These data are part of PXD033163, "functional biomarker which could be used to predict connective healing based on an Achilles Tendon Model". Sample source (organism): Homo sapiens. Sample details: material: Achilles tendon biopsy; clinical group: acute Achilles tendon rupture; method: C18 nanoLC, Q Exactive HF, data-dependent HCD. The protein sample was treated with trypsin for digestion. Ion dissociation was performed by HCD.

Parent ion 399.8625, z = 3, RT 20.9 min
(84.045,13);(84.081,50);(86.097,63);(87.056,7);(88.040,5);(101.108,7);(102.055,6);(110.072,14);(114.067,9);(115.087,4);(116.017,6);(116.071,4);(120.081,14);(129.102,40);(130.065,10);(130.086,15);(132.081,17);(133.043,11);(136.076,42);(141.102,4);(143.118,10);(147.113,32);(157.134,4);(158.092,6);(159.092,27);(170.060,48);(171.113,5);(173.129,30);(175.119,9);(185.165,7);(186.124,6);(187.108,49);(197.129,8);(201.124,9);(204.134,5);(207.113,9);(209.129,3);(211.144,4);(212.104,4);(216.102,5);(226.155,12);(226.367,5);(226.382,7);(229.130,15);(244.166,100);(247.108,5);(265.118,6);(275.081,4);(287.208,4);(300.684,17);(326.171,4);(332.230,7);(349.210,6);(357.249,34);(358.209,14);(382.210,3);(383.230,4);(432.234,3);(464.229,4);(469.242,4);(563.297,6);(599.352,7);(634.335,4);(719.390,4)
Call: WEYC(cam)NLK(cam)K (speculative, 35%); none of these (fair, 65%)
Assigned peaks: 84.05 (imm(E-H2O)), 84.08 (imm(K-NH3)), 86.10 (imm(L/I)), 87.06 (imm(N)), 101.11 (imm(K)), 102.06 (imm(E)), 129.10 (y1-H2O), 130.09 (y1-NH3), 133.04 (imm(C(cam))), 136.08 (imm(Y)), 147.11 (y1), 159.09 (imm(W)), 332.23 (y2), 719.39 (y5)